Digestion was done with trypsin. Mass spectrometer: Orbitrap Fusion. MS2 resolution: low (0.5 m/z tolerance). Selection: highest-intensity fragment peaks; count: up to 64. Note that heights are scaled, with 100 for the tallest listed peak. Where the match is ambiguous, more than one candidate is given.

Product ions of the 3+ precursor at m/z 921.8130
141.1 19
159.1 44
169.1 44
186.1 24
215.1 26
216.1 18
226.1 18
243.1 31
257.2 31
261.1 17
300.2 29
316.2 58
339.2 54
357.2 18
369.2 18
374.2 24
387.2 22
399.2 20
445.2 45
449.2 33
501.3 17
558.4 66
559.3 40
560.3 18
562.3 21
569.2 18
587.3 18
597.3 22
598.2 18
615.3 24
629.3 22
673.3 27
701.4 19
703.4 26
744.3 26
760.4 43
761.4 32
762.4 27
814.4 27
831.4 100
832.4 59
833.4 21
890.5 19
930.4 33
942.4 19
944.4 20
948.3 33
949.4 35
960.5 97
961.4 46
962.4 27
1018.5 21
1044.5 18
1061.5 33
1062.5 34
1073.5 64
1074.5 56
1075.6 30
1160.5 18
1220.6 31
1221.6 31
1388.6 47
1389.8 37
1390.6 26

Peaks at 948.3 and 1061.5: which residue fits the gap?
The gap amounts to 113.2; the matching residue is leucine or isoleucine (L/I) at residue mass 113.1.

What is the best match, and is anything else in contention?
EKEIDFWLVSQPAFLEASDLANIK
Conf.: 0.99

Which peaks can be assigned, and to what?
159.1  immonium W
357.2  y3-NH3
369.2  b3-H2O
374.2  y3
387.2  b3
445.2  y4
558.4  y5
587.3  a5
597.3  b5-H2O
615.3  b5
673.3  y6
744.3  b6-H2O
760.4  y7
814.4  y8-NH3
831.4  y8
832.4  y8 isotope
930.4  b7-H2O
942.4  y9-H2O
948.3  b7
960.5  y9
961.4  y9 isotope
1044.5  b8-NH3
1061.5  b8
1073.5  y10
1160.5  b9 or b20^2
1220.6  y11
1388.6  y13
1389.8  y13 isotope

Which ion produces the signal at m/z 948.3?
At m/z 948.3 the ion is b7, which denotes the first 7 residues (EKEIDFW), charge 1+.

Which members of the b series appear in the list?
b3, b5, b7 and b8.